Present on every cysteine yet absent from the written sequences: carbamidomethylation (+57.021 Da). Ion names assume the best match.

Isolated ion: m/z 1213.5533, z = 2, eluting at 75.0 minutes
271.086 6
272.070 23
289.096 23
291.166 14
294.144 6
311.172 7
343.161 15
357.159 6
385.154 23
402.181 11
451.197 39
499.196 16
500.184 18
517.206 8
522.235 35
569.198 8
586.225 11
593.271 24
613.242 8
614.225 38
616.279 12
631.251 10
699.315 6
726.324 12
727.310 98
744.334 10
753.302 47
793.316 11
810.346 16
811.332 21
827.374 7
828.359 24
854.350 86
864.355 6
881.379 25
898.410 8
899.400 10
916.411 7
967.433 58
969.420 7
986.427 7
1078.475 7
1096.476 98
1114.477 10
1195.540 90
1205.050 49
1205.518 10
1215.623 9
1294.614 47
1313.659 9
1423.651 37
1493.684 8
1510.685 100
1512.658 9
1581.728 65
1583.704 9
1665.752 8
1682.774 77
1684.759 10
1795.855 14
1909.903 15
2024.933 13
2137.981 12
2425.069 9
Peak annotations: 291.166 y3 +GSK; 451.197 y4 +C; 522.235 y5 +A; 593.271 y6 +A; 753.302 y7 +C; 854.350 y8 +T; 967.433 y9 +L; 1096.476 y10 +E; 1195.540 y11 +V; 1294.614 y12 +V; 1423.651 y13 +E; 1510.685 y14 +S; 1581.728 y15 +A; 1682.774 y16 +T; 1795.855 y17 +L; 1909.903 y18 +N; 2024.933 y19 +D; 289.096 b2 +QC; 402.181 b3 +L; 517.206 b4 +D; 631.251 b5 +N; 744.334 b6 +L; 1078.475 y10-H2O; 1665.752 y16-NH3; 271.086 b2-H2O; 272.070 b2-NH3; 385.154 b3-NH3; 499.196 b4-H2O; 500.184 b4-NH3; 613.242 b5-H2O; 614.225 b5-NH3; 726.324 b6-H2O; 727.310 b6-NH3; 827.374 b7-H2O; 828.359 b7-NH3; 898.410 b8-H2O; 899.400 b8-NH3; 986.427 b9-NH3; 1114.477 b10-H2O; 1205.050 parent-NH3 2+; 343.161 internal LDN
ID: QCLDNLTASEVVELTCAACGSK (confidence 99%)
Chemical formula: C97H164N28O38S3 | Mass error: -0.1 ppm | From protein: Ubiquitin carboxyl-terminal hydrolase (SMACR_09023, A0A8S8ZXH7) | Residues: 490-511 | Taxon: Sordaria macrospora | Stretches of unproven order: Q1-C2, G20-K22

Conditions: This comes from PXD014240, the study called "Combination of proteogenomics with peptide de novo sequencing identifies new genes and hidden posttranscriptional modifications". Organism: Sordaria macrospora. Conditions of this sample: strain: R19027 (wild type); genotype: wild type; genome: PRJNA391581; material: mycelium; time: 7 days; medium: BMM liquid medium; method: trypsin digestion, pH 8. The proteins were cleaved with trypsin.